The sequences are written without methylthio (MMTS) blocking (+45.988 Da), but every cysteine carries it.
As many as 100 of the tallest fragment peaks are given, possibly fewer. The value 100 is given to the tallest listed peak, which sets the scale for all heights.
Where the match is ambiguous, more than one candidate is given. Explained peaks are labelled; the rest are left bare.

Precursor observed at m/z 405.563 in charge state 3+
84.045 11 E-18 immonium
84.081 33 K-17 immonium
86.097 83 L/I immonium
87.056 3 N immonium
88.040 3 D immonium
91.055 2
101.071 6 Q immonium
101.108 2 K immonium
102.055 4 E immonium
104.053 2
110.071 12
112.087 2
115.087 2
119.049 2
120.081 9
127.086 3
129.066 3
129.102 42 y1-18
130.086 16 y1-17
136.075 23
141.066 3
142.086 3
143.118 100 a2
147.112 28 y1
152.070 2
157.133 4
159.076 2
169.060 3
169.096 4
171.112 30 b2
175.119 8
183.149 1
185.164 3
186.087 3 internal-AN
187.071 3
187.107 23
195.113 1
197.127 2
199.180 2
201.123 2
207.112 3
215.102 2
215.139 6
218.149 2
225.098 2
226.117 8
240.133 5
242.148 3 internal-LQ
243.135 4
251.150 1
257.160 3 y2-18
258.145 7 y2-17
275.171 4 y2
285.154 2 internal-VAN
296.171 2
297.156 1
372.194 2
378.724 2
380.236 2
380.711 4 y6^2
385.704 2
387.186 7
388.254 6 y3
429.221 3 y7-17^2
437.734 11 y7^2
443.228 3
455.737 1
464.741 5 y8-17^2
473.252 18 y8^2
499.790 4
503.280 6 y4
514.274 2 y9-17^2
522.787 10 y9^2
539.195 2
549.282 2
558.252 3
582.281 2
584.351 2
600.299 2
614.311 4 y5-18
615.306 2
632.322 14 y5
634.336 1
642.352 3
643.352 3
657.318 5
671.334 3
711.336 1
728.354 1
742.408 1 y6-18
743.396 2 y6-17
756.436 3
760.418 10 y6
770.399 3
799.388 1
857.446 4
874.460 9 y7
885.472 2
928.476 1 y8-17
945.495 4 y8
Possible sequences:
1. GLVANKEDLQK [99%]
Molecular formula: C52H91N15O18 | Theoretical neutral mass: 1213.6667 Da | Protein: Ribosome maturation protein SDO1 (SDO1, Q07953) | Residues: 63-73 | Organism: Saccharomyces cerevisiae | Measured neutral mass: 1213.667 Da | Order not fixed by the main ion series: G1-L2

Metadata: The sample originates from Saccharomyces cerevisiae. Recorded for this sample: material: whole cell lysate, affinity pulldown eluate; medium: YPD; time: mid-exponential phase. Digestion: trypsin. Which instrument? Q Exactive.